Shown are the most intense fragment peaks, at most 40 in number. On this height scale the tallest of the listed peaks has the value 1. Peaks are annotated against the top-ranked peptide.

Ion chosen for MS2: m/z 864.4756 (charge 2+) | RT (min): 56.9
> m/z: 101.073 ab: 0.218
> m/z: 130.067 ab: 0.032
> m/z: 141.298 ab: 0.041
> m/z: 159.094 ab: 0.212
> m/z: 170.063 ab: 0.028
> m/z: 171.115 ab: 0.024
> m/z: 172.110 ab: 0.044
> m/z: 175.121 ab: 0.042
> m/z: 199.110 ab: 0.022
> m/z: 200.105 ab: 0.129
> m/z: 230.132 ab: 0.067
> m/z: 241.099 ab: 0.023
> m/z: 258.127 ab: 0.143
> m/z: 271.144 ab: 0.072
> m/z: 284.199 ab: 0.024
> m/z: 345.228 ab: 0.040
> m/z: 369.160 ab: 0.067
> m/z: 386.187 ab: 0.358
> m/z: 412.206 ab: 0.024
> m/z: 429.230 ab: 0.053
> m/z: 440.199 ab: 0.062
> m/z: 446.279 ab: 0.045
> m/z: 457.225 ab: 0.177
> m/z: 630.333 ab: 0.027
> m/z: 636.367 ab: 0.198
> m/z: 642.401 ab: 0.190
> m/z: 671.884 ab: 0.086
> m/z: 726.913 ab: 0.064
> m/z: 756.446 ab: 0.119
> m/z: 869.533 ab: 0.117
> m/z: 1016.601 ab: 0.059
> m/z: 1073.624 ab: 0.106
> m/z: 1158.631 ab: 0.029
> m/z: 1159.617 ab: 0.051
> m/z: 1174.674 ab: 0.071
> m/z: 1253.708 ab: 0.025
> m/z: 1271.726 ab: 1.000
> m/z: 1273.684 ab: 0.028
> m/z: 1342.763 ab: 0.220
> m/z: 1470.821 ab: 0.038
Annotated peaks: {"175.121": "y1 +R", "345.228": "y3 +GI", "446.279": "y4 +T", "642.401": "y6 +PV", "756.446": "y7 +N", "869.533": "y8 +L", "1016.601": "y9 +F", "1073.624": "y10 +G", "1174.674": "y11 +T", "1271.726": "y12 +P", "636.367": "y12(2+)", "1342.763": "y13 +A", "671.884": "y13(2+)", "1470.821": "y14 +Q", "258.127": "b2 +WA", "386.187": "b3 +Q", "457.225": "b4 +A", "1253.708": "y12-H2O", "726.913": "y14-H2O(2+)", "369.160": "b3-NH3", "440.199": "b4-NH3", "230.132": "a2", "429.230": "a4", "171.115": "int. GI", "172.110": "int. AQ-CO", "199.110": "int. PT", "200.105": "int. AQ", "271.144": "int. AQA", "630.333": "int. PTGFLN", "101.073": "Q immonium", "159.094": "W immonium"}
Likeliest peptide: WAQAPTGFLNPVTGIR 99%
PTMs: none
Chemical formula: C80H122N22O21
Calculated monoisotopic mass: 1726.9155 Da
Error: +12.2 ppm
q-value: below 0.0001
Source protein: Membrane protein (C122C_0986, A0A9Q3SYQ0)
Location: 132-147
Order not fixed by the main ion series: W1-A2, P11-V12, G14-I15

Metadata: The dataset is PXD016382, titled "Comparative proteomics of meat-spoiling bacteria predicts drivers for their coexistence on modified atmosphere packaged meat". Recorded for this sample: material: bacterial cells; medium: meat simulation medium; time: exponential growth phase. Cleaved with trypsin. The fragmentation method was HCD, and the measurements were made on Q Exactive HF-X.